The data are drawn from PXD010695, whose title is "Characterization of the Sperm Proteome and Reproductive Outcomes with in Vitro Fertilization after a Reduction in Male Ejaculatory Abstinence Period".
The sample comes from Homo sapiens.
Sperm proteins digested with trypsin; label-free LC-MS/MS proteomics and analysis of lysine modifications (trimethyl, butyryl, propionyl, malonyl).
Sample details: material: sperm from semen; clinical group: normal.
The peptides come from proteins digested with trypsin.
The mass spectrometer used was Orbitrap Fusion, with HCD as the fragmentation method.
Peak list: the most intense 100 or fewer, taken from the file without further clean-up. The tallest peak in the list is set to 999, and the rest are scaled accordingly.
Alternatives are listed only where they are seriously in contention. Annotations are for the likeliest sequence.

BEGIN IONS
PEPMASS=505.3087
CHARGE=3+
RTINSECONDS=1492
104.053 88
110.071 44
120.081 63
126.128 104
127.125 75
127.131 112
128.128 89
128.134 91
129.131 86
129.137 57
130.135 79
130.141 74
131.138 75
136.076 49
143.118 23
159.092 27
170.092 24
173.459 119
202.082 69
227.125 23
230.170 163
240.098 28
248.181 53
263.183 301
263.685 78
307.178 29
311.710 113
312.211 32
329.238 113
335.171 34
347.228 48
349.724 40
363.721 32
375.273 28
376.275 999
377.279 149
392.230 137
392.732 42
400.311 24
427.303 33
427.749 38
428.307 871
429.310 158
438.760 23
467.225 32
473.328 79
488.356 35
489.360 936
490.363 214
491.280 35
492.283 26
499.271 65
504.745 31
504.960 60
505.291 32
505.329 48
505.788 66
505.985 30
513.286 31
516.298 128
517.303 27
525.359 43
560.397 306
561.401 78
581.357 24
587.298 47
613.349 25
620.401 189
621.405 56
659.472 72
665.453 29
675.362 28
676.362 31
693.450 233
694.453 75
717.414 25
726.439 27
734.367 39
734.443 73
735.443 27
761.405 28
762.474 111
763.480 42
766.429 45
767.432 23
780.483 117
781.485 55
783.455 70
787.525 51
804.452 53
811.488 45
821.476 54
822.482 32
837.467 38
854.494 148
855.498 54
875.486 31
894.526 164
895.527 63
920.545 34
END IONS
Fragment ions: 376.275 [y(1)+ +K[TMT6plex]] | 489.360 [y(2)+ +L] | 620.401 [y(3)+ +M] | 734.443 [y(4)+ +N] | 821.476 [y(5)+ +S] | 329.238 [b(1)+ +[TMT6plex]-V] | 428.307 [b(2)+ +V] | 525.359 [b(3)+ +P] | 693.450 [b(5)+ +PA] | 780.483 [b(6)+ +S] | 894.526 [b(7)+ +N] | 717.414 [y(4)-NH3+] | 804.452 [y(5)-NH3+] | 875.486 [y(6)-NH3+] | 762.474 [b(6)-H2O+] | 400.311 [a(2)+] | 665.453 [a(5)+] | 202.082 [SN internal] | 467.225 [PPASN internal] | 104.053 [Imm-M] | 230.170 [intact tag] | 126.128 [reporter] | 127.125 [reporter] | 127.131 [reporter] | 128.128 [reporter] | 128.134 [reporter] | 129.131 [reporter] | 129.137 [reporter] | 130.135 [reporter] | 130.141 [reporter] | 131.138 [reporter] | 377.279 [y(1)+ M+1] | 429.310 [b(2)+ M+1] | 490.363 [y(2)+ M+1] | 621.405 [y(3)+ M+1] | 694.453 [b(5)+ M+1] | 735.443 [y(4)+ M+1] | 763.480 [b(6)-H2O+ M+1] | 781.485 [b(6)+ M+1] | 822.482 [y(5)+ M+1] | 895.527 [b(7)+ M+1]
Interpretation: [TMT6plex]-VVPPASNMLK[TMT6plex]
Confidence: very high, 99%
Runners-up: n/a
Modifications: a TMT 6/10/11-plex tag on the N-terminus and a TMT 6/10/11-plex tag on K10 | Error: -4.0 ppm | Explained intensity: 65% | Backbone bonds with an ion: 8 of 9 | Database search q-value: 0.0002 | Protein's organism: Homo sapiens | Observed mass: 1512.904 Da | Residues whose order the peaks leave open: P4-A5